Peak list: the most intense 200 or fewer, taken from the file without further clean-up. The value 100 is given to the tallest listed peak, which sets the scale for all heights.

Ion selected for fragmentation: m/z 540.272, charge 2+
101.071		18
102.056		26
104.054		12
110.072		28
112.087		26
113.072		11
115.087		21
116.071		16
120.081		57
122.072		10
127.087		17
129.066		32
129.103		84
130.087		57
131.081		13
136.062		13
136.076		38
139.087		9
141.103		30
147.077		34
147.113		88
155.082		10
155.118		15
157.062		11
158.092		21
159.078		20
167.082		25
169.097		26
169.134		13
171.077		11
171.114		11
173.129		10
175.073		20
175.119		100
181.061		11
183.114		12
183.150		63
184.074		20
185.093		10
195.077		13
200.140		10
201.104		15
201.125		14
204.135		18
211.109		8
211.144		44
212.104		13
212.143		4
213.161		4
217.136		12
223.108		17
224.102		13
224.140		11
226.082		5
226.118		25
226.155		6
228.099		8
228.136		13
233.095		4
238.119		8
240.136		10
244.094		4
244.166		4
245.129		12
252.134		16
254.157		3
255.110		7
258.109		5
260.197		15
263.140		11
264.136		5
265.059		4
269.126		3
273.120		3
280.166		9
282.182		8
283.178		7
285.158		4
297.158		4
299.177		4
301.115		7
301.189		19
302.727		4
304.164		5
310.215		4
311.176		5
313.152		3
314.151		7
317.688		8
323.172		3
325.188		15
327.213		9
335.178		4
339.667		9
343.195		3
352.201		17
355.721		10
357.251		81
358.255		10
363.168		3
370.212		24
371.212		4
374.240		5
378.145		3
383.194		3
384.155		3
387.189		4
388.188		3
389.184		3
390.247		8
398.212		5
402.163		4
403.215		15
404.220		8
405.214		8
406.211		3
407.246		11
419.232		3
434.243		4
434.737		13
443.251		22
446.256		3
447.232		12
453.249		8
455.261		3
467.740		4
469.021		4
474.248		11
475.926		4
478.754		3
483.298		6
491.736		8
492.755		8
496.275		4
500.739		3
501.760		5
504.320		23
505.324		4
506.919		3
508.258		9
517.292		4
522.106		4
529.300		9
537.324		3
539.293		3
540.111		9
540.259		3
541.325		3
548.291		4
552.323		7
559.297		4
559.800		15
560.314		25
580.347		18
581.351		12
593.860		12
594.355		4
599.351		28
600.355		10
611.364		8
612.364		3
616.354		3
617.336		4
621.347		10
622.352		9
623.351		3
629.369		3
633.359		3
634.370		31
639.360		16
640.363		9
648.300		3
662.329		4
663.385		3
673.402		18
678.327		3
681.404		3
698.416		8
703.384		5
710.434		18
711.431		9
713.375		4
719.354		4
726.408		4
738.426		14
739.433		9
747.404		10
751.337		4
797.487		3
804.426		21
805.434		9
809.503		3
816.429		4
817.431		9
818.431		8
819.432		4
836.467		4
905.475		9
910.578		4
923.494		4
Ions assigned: [(102.056, "immonium E"), (120.081, "immonium F"), (129.103, "y1-18"), (130.087, "y1-17"), (147.077, "a2"), (147.113, "y1"), (157.062, "b2-18"), (175.073, "b2"), (255.110, "internal TGN-18"), (258.109, "b3-18"), (260.197, "y2"), (273.120, "internal TGN"), (301.115, "internal GNE"), (357.251, "y3"), (358.255, "y3 M+1"), (402.163, "internal TGNE"), (504.320, "y4"), (505.324, "y4 M+1"), (633.359, "y5"), (747.404, "y6"), (804.426, "y7"), (805.434, "y7 M+1"), (905.475, "y8")]
Top candidate: SSTGNEFPIK
Confidence: 99%
Mods: none
Share of listed intensity explained: 24%
Bond coverage: 8 of 9
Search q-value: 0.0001
Organism: Neurospora crassa

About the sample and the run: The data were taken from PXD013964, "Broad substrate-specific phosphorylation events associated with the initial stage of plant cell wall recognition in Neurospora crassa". The sample was obtained from Neurospora crassa. Protease used: trypsin. Instrument: Q Exactive.